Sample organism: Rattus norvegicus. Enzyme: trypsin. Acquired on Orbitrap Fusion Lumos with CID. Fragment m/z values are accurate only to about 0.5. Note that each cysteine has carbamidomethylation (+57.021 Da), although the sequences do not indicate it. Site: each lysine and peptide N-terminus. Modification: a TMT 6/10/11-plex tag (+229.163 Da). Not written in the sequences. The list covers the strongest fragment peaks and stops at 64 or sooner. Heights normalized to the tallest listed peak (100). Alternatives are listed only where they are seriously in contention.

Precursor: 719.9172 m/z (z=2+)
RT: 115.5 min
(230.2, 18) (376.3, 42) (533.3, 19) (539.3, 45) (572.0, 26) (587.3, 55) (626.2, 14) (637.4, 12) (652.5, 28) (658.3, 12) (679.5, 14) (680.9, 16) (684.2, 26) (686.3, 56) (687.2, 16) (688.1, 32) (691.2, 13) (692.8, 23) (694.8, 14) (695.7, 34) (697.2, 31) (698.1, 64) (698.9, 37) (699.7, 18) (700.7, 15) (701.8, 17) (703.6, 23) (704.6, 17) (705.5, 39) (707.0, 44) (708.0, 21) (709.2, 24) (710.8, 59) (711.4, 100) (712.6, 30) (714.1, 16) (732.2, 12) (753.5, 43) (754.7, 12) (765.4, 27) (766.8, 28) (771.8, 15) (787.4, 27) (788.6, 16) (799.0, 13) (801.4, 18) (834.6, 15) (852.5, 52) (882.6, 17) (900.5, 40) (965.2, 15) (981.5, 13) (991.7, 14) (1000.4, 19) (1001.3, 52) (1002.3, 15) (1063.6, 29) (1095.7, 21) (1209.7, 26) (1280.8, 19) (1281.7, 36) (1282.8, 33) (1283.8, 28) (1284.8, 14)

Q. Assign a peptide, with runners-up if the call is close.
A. NNEVTLYK (very strong)

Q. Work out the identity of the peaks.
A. 710.8 -> p-H2O^2, 686.3 -> b4, 587.3 -> b3, 852.5 -> y5, 539.3 -> y2, 753.5 -> y4, 376.3 -> y1, 900.5 -> b6, 1063.6 -> b7, 652.5 -> y3, 787.4 -> b5, 1095.7 -> y7, 687.2 -> b4 13C, 788.6 -> b5 13C, 981.5 -> y6, 754.7 -> y4 13C, 658.3 -> a4

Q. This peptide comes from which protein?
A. Flavin-containing monooxygenase 3 (Fmo3, Q9EQ76), residues 347 to 354 (other genes whose proteins hold it: 2).

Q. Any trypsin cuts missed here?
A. There are none.